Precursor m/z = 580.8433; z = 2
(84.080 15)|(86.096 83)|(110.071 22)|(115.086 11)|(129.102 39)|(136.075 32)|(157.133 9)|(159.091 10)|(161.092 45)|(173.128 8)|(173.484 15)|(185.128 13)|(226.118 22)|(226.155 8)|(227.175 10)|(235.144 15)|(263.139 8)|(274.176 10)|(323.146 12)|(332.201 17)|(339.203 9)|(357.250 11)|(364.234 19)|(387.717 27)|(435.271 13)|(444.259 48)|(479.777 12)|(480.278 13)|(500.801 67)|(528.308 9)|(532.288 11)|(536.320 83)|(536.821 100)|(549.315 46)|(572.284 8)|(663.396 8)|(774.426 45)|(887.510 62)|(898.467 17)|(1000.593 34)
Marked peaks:
* 536.821 = b10²⁺ iso1
* 536.320 = b10²⁺
* 86.096 = immonium L/I
* 500.801 = b9²⁺
* 887.510 = b8
* 444.259 = b8²⁺
* 549.315 = b5
* 161.092 = y2
* 774.426 = b7
* 1000.593 = b9
* 387.717 = b7²⁺
* 226.118 = int PQ
* 110.071 = immonium H
* 364.234 = b3
* 185.128 = int LA
* 435.271 = b4
* 323.146 = int HAN
* 532.288 = b5-NH3
* 227.175 = b2
* 274.176 = y3
* 157.133 = int LA-CO
* 339.203 = int PQL
Assignment: ILHANPQLLAA
Estimated probability: 99%
PTMs: none | Formula: C53H89N15O14 | Theoretical neutral mass: 1159.6713 Da | Mass error: +0.6 ppm | Matched intensity: 76% | Bond coverage: 8 of 10 | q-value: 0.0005 | Species: Homo sapiens | Measured neutral mass: 1159.672 Da | Order taken from the database: P6-Q7

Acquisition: In terms of species, the sample is from Homo sapiens. HLA-I complexes from SK-N-MC/HLA-A*02:01 cells were immunoprecipitated (bb7.2 then w6/32) and acid-eluted. Peptides were fractionated on monolithic C18 RP-HPLC into pools, then analysed label-free on an Orbitrap Fusion. Sample details: run type: fraction series; strain: SK-N-MC expressing HLA-A*02:01; material: cells; health: Ewing sarcoma; treatment: interferon gamma; dose: 100 IU/mL; time: 24 h; extract: HLA class I peptides (bb7.2 immunoprecipitation); fraction: 10. Data were acquired on peptides that had not been treated with a protease. Fragmentation was carried out by HCD, with Orbitrap Fusion as the instrument.